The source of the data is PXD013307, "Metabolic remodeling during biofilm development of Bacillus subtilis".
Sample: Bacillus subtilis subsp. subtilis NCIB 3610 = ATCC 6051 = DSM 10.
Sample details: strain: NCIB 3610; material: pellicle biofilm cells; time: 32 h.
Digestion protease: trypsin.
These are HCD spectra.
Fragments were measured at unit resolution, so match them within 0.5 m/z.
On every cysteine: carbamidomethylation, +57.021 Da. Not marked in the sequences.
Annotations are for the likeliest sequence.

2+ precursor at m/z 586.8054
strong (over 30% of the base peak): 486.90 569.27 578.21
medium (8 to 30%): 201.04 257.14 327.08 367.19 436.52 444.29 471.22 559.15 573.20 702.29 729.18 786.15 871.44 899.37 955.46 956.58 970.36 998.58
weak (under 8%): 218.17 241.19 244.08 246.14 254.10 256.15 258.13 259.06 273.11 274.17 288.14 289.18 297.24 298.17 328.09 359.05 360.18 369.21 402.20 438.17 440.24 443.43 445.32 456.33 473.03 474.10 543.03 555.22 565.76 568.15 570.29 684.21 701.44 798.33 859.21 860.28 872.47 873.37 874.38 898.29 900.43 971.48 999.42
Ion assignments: 274.17 y2; 444.29 y4; 573.20 y5; 702.29 y6; 486.90 y9^2+; 201.04 b2; 471.22 b5; 729.18 b7; 786.15 b8; 899.37 b9; 998.58 b10; 256.15 y2-H2O; 257.14 y2-NH3; 369.21 y3-H2O; 555.22 y5-H2O; 955.46 y9-NH3; 578.21 p-H2O^2+; 445.32 y4 M+1; 900.43 b9 M+1; 956.58 y9-NH3 M+1; 999.42 b10 M+1
Suggested sequence: AEGGREEGIVR (0.65) / AEGGREEGLVR (0.35)
Mass alone cannot separate the I and L versions.